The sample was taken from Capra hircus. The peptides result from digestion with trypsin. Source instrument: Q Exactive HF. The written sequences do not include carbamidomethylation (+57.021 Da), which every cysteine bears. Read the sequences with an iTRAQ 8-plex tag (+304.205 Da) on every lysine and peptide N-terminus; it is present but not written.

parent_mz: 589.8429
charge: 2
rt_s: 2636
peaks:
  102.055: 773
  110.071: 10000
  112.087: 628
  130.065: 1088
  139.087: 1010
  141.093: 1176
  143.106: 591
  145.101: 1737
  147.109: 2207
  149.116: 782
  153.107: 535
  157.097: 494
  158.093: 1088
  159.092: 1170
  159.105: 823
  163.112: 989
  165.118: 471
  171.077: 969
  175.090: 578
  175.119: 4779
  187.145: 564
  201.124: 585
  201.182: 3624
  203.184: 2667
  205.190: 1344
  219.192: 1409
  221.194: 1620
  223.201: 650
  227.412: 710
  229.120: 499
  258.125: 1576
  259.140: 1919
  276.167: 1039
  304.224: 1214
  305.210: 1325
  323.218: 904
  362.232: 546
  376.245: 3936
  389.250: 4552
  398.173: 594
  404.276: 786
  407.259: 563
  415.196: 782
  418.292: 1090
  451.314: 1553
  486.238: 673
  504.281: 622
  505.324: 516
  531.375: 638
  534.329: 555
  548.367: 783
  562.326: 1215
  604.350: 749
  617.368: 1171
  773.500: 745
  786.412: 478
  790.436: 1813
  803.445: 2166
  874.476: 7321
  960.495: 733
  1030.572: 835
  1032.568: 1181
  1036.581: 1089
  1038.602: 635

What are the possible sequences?
AWLDITR
How sure: very strong

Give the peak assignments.
112.087 is imm R-NH3, 158.093 is y(1)-NH3, 159.092 is imm W, 175.119 is y(1), 259.140 is y(2)-NH3, 276.167 is y(2), 376.245 is b(1), 389.250 is y(3), 415.196 is internal-WLD, 504.281 is y(4), 534.329 is a(2), 562.326 is b(2), 617.368 is y(5), 786.412 is y(6)-NH3, 790.436 is b(4), 803.445 is y(6)

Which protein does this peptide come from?
Tetratricopeptide repeat protein 21B (TTC21B, A0A452GA89), residues 159 to 165 (not unique: other genes encoding it, 4).

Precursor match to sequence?
Taking 589.8454 as the calculated m/z, the error equals -4.2 ppm.

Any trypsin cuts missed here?
Missed cleavages: none.

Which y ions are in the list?
y1, y2, y3, y4, y5 and y6.